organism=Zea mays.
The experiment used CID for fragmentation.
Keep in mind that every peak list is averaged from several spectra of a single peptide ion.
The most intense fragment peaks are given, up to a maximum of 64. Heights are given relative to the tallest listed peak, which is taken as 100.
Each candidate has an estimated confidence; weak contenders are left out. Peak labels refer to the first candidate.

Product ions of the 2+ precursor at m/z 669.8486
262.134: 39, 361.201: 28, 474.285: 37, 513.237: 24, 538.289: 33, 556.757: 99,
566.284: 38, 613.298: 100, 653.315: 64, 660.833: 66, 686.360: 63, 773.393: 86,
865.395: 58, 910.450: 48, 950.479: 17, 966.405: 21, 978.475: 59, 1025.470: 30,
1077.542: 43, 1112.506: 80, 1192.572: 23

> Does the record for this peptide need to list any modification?
No, none to report.

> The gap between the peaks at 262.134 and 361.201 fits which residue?
Between the peaks lies a gap of 99.067, matching valine (V), for which the residue mass is 99.068.

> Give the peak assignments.
y2 +DK 262.134 | y3 +V 361.201 | y4 +L 474.285 | y6 +PD 686.360 | y7 +S 773.393 | y8 +H 910.450 | y9 +D 1025.470 | y9(2+) 513.237 | y10 +S 1112.506 | y10(2+) 556.757 | y11(2+) +L 613.298 | b5 566.284 | b6 +S 653.315 | b8 +PD 865.395 | b9 +L 978.475 | b10 +V 1077.542 | b11 +D 1192.572 | a5 538.289 | a9 950.479 | parent-H2O(2+) 660.833

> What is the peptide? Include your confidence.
{"ILSDHSPDLVDK": "confident, 99%"}

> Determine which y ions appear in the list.
y2, y3, y4, y6, y7, y8, y9, y10 and y11.

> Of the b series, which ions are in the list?
b5, b6, b8, b9, b10 and b11.

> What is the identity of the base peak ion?
The identity of the m/z 613.298 peak is y11(2+): the last 11 residues (LSDHSPDLVDK), charge 2+.

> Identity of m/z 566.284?
That's b5 at m/z 566.284, in other words the first 5 residues (ILSDH), charge 1+.